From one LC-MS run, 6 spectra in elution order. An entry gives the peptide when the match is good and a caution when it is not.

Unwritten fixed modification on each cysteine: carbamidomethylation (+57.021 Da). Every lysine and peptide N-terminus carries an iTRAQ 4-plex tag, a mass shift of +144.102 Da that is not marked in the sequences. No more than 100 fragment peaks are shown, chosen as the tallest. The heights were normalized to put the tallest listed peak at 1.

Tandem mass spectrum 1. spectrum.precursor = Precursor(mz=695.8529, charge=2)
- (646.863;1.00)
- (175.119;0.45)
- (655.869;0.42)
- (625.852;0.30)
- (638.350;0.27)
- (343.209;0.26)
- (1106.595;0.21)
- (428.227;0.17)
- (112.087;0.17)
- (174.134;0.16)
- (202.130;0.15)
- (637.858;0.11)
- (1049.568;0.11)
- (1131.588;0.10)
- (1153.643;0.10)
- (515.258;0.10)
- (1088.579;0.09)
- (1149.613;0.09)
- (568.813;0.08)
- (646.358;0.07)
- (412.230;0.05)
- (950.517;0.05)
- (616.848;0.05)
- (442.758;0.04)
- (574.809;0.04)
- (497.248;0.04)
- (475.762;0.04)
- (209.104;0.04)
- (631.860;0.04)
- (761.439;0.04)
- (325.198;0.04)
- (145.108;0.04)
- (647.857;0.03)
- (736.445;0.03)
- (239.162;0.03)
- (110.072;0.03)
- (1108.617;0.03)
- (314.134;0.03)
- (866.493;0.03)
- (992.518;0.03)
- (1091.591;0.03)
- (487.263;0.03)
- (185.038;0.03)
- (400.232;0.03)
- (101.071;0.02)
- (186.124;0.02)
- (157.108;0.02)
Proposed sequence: GPESPLRS[Phospho]PAR [very strong]
Precursor error: +1.8 ppm
Explained intensity: 53%
Protein match: Junction-mediating and -regulatory protein (Jmy, Q9QXM1)
Species: Mus musculus
Interpreted peaks: 646.863 -> prec-H3PO4++, 175.119 -> y1, 343.209 -> y3, 428.227 -> b3, 112.087 -> imm. R-NH3, 174.134 -> a1, 202.130 -> b1, 515.258 -> b4, 412.230 -> y4-H3PO4, 950.517 -> b8-H3PO4, 497.248 -> b4-H2O, 475.762 -> b8-H3PO4++, 325.198 -> y3-H2O, 145.108 -> intact tag, 314.134 -> internal PES, 1091.591 -> y10-H3PO4, 487.263 -> a4, 400.232 -> a3, 157.108 -> y1-H2O

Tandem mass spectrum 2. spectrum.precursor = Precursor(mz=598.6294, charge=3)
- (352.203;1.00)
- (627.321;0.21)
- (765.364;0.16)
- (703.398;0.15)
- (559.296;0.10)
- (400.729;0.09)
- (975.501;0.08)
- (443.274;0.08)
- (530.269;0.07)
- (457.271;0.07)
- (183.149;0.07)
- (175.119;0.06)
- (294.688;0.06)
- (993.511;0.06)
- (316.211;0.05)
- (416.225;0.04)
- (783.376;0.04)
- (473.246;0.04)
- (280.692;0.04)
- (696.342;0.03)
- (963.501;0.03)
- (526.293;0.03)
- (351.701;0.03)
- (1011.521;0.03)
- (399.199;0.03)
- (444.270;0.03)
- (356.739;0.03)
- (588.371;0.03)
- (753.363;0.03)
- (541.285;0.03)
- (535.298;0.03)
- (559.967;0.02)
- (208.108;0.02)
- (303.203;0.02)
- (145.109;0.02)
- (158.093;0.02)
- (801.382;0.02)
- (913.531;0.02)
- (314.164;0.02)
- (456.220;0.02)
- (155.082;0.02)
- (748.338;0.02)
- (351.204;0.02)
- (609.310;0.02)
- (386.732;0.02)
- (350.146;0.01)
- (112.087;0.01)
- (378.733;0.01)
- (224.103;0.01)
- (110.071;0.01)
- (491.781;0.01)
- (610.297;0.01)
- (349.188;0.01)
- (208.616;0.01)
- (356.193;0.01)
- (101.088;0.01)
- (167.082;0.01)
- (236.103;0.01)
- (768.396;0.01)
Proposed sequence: GNKDPLSS[Phospho]PGGPGSR [weak] / GNKDPLS[Phospho]SPGGPGSR [very weak]
Protein match: Echinoderm microtubule-associated protein-like 3 (Eml3, Q8VC03)
Species: Mus musculus
Interpreted peaks under the best match: 352.203 -> b4++, 627.321 -> y7, 703.398 -> b4, 400.729 -> b5++, 530.269 -> y6, 457.271 -> b6++, 175.119 -> y1, 294.688 -> b3++, 993.511 -> y11-H3PO4, 416.225 -> y4, 783.376 -> y9-H3PO4, 473.246 -> y5, 696.342 -> y8-H3PO4, 399.199 -> y4-NH3, 588.371 -> b3, 535.298 -> b8-H3PO4++, 145.109 -> intact tag, 158.093 -> y1-NH3, 801.382 -> b14-H2O++, 913.531 -> b6, 314.164 -> y7++, 456.220 -> y5-NH3, 155.082 -> internal PG, 609.310 -> y7-H2O, 112.087 -> imm. R-NH3, 491.781 -> b7-H2O++, 610.297 -> y7-NH3, 208.616 -> y4++

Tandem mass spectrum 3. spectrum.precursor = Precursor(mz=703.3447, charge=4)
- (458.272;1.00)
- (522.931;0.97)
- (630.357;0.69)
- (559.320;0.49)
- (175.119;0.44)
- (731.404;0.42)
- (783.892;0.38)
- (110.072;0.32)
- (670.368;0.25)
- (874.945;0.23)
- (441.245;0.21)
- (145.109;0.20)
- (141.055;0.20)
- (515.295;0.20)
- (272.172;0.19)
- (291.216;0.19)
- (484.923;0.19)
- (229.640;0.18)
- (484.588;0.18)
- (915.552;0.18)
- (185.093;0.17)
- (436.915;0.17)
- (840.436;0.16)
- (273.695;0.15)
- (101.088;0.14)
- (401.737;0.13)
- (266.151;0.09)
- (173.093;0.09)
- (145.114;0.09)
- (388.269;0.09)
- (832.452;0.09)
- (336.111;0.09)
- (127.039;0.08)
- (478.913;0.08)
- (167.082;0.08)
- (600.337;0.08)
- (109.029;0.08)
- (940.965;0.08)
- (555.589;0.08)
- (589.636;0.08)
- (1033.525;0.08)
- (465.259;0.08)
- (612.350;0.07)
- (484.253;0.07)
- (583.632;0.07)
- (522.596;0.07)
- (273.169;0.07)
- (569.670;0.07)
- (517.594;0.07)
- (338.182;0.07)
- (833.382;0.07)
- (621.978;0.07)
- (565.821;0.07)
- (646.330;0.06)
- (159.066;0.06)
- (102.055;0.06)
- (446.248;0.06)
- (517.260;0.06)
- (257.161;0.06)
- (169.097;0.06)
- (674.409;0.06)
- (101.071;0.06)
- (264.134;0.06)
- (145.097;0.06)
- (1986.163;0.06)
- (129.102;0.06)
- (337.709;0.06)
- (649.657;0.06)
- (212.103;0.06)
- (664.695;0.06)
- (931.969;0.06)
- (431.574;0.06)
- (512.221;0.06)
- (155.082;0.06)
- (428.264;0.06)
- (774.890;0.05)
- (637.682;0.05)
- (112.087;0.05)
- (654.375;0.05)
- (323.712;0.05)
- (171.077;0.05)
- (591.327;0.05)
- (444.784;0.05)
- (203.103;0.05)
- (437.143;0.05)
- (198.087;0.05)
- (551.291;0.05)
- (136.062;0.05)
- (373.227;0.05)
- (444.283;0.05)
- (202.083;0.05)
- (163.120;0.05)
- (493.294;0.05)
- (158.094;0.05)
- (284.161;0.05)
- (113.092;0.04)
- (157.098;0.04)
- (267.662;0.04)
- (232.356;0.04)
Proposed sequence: QKEAGLSQS[Phospho]HDDLSNTTATPSVR [moderate] / QKEAGLS[Phospho]QSHDDLSNTTATPSVR [very weak]
Interpreted peaks under the best match: 458.272 -> y4, 630.357 -> y6, 559.320 -> y5, 175.119 -> y1, 731.404 -> y7, 783.892 -> b12-H3PO4++, 110.072 -> imm. H, 441.245 -> y4-NH3, 145.109 -> intact tag, 229.640 -> y4++, 915.552 -> b6, 185.093 -> internal PS, 840.436 -> b13-H3PO4++, 401.737 -> b5++, 266.151 -> internal PSV-H2O, 173.093 -> internal TA, 832.452 -> y8, 167.082 -> internal PS-H2O, 600.337 -> b9-H3PO4++, 940.965 -> b15-H3PO4++, 555.589 -> b12+++, 1033.525 -> y10, 612.350 -> y6-H2O, 273.169 -> b1, 565.821 -> b8++, 102.055 -> imm. E, 257.161 -> y2-NH3, 674.409 -> b3, 101.071 -> imm. Q, 145.097 -> internal TA-CO, 337.709 -> b3++, 155.082 -> internal TA-H2O, 112.087 -> imm. R-NH3, 203.103 -> internal TT, 373.227 -> b4++, 202.083 -> internal SN, 158.094 -> y1-NH3, 284.161 -> internal PSV, 157.098 -> internal PS-CO

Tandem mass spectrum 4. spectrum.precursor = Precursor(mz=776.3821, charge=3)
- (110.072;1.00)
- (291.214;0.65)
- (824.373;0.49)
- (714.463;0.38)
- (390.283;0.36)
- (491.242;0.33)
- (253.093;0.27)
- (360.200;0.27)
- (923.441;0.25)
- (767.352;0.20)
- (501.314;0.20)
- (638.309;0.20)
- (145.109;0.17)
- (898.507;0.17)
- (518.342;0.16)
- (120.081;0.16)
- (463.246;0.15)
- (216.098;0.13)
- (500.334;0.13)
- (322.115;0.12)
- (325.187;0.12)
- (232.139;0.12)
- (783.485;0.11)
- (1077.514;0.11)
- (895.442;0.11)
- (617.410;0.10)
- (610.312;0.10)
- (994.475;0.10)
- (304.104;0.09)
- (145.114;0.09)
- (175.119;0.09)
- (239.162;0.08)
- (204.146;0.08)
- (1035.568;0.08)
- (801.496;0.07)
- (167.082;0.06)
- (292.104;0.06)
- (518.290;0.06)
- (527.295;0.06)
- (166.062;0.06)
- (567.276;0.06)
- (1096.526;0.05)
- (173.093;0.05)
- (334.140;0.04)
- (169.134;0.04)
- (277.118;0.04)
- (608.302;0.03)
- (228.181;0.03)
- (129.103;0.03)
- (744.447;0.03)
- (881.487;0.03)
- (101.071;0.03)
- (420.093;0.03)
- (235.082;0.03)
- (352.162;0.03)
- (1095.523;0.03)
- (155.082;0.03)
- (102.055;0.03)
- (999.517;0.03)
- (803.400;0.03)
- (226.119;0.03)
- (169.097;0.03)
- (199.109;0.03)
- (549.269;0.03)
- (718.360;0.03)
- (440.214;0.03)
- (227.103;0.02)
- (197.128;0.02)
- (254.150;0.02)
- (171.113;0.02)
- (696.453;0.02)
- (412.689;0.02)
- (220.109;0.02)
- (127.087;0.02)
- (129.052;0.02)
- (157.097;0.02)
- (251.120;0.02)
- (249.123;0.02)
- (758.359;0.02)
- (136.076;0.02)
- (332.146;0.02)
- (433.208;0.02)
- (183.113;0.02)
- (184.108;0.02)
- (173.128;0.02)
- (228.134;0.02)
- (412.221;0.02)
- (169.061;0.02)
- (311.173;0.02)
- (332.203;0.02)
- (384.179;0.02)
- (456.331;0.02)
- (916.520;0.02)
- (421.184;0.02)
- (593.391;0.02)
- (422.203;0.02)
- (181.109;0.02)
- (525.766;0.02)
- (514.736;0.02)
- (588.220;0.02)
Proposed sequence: SQMFEGVATVHDS[Phospho]PVQVK [very strong]
Precursor error: -1.2 ppm
Explained intensity: 80%
Protein match: LIM and calponin homology domains-containing protein 1 (Limch1, Q3UH68)
Species: Mus musculus
Interpreted peaks: 110.072 -> imm. H, 291.214 -> y1, 824.373 -> b6, 714.463 -> y5, 390.283 -> y2, 491.242 -> b3, 253.093 -> internal HD, 360.200 -> b2, 923.441 -> b7, 767.352 -> b5, 501.314 -> y3-NH3, 638.309 -> b4, 145.109 -> intact tag, 898.507 -> y7-H3PO4, 518.342 -> y3, 120.081 -> imm. F, 463.246 -> a3, 500.334 -> y3-H2O, 325.187 -> internal PVQ, 232.139 -> b1, 783.485 -> y6-H3PO4, 1077.514 -> b9-H2O, 895.442 -> a7, 617.410 -> y4, 610.312 -> a4, 994.475 -> b8, 204.146 -> a1, 1035.568 -> y8-H3PO4, 518.290 -> y8-H3PO4++, 567.276 -> y8++, 173.093 -> internal AT, 334.140 -> internal FEG, 169.134 -> internal PV-CO, 277.118 -> internal FE, 608.302 -> y9-NH3++, 129.103 -> internal GV-CO, 101.071 -> imm. Q, 420.093 -> internal HDS[Phospho], 352.162 -> internal VHD, 1095.523 -> b9, 155.082 -> internal AT-H2O, 102.055 -> imm. E, 999.517 -> y17-H3PO4++, 197.128 -> internal PV, 171.113 -> internal VA, 157.097 -> internal GV, 249.123 -> internal FE-CO, 758.359 -> b13-H3PO4++, 433.208 -> internal FEGV, 228.134 -> internal VQ, 332.203 -> a2

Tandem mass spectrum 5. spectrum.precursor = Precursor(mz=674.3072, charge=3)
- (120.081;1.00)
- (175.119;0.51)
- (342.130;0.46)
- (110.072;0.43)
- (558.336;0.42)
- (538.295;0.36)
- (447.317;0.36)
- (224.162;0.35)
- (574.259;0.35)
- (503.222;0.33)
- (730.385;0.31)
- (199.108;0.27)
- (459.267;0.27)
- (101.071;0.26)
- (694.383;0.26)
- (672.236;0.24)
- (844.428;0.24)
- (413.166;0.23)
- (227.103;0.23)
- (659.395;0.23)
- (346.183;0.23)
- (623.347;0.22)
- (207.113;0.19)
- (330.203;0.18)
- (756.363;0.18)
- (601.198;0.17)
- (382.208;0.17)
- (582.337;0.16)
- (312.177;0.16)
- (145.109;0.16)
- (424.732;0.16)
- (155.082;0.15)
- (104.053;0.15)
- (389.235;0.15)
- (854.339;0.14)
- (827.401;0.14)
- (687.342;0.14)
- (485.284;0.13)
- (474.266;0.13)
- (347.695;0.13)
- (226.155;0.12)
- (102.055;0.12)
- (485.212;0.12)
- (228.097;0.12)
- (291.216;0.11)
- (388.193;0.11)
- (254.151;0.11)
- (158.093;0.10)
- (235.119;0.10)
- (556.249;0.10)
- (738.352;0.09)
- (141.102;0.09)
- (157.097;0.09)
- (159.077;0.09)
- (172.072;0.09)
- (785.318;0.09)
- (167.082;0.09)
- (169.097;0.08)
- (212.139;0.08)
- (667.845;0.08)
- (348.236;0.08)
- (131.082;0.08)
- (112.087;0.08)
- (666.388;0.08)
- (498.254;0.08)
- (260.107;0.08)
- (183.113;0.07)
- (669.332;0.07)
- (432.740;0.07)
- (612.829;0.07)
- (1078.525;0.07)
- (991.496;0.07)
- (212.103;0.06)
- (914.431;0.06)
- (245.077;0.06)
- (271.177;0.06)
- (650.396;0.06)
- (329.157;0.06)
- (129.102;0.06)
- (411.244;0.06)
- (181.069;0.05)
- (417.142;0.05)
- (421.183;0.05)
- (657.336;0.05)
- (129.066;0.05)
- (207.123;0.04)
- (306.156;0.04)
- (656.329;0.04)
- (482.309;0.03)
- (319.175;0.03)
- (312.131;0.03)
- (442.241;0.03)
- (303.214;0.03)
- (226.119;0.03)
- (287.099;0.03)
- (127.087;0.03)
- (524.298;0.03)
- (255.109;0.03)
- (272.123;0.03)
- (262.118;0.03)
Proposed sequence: SSS[Phospho]DALSASFNGDVLGNR [strong] / SS[Phospho]SDALSASFNGDVLGNR [very weak]
Precursor error: -1.1 ppm
Explained intensity: 37%
Protein match: Rho GTPase-activating protein 32 (Arhgap32, Q811P8)
Species: Mus musculus
Interpreted peaks under the best match: 120.081 -> imm. F, 175.119 -> y1, 558.336 -> y5, 574.259 -> b5-H3PO4, 503.222 -> b4-H3PO4, 730.385 -> y7, 459.267 -> y4, 672.236 -> b5, 844.428 -> y8, 346.183 -> y3, 601.198 -> b4, 145.109 -> intact tag, 854.339 -> b7-H2O, 827.401 -> y8-NH3, 687.342 -> b6-H3PO4, 388.193 -> b3-H3PO4, 158.093 -> y1-NH3, 785.318 -> b6, 112.087 -> imm. R-NH3, 1078.525 -> y10, 991.496 -> y9, 329.157 -> y3-NH3, 319.175 -> b2, 442.241 -> y4-NH3, 287.099 -> internal NGD, 272.123 -> internal GDV

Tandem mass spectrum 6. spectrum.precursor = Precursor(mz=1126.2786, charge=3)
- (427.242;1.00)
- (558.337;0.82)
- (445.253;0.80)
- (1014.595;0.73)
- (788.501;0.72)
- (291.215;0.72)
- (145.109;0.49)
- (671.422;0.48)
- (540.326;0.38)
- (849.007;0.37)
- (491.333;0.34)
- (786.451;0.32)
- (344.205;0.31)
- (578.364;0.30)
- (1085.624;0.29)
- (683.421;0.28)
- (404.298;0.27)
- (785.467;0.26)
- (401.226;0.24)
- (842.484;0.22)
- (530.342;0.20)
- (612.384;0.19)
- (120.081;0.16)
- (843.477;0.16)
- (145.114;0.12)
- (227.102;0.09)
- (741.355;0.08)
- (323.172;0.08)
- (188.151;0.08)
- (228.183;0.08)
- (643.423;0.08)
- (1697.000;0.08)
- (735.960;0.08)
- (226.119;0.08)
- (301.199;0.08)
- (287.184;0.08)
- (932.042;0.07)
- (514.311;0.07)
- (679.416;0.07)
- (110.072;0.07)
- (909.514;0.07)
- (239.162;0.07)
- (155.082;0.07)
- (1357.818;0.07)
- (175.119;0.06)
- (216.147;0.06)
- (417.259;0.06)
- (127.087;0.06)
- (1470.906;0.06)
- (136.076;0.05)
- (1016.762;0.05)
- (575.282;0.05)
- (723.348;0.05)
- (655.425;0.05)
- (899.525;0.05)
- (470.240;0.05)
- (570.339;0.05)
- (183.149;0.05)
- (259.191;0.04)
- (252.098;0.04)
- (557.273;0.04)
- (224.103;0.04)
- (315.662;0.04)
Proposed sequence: AAGTLLNGPPQFSTT[Phospho]PEIKAPEPLSSLK [moderate] / AAGTLLNGPPQFS[Phospho]TTPEIKAPEPLSSLK [very weak] / AAGTLLNGPPQFST[Phospho]TPEIKAPEPLSSLK [very weak]
Protein match: CCR4-NOT transcription complex subunit 3 (Cnot3, Q8K0V4)
Species: Mus musculus
Interpreted peaks under the best match: 427.242 -> b4-H2O, 558.337 -> b5, 445.253 -> b4, 1014.595 -> y8, 788.501 -> y6, 291.215 -> y1, 145.109 -> intact tag, 671.422 -> b6, 540.326 -> b5-H2O, 849.007 -> y13++, 491.333 -> y3, 344.205 -> b3, 578.364 -> y4, 1085.624 -> y9, 683.421 -> internal PEIKA, 404.298 -> y2, 785.467 -> b7, 842.484 -> b8, 530.342 -> a5, 612.384 -> internal PEIK, 120.081 -> imm. F, 227.102 -> internal PE, 323.172 -> internal PPQ, 188.151 -> a1, 643.423 -> a6, 1697.000 -> y13, 735.960 -> y11++, 226.119 -> internal PQ, 287.184 -> b2, 679.416 -> y10++, 155.082 -> internal GP, 1357.818 -> y10, 216.147 -> b1, 417.259 -> a4, 127.087 -> internal GP-CO, 1470.906 -> y11, 899.525 -> y7-H2O, 470.240 -> internal PPQF, 570.339 -> internal KAPE, 259.191 -> a2, 557.273 -> internal PPQFS

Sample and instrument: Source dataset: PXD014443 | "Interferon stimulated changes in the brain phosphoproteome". The biological material was derived from Mus musculus. Conditions of this sample: material: primary astrocytes; extract: singly phosphorylated peptides; fraction: 2. The proteins underwent trypsin digestion. Source instrument: Q Exactive.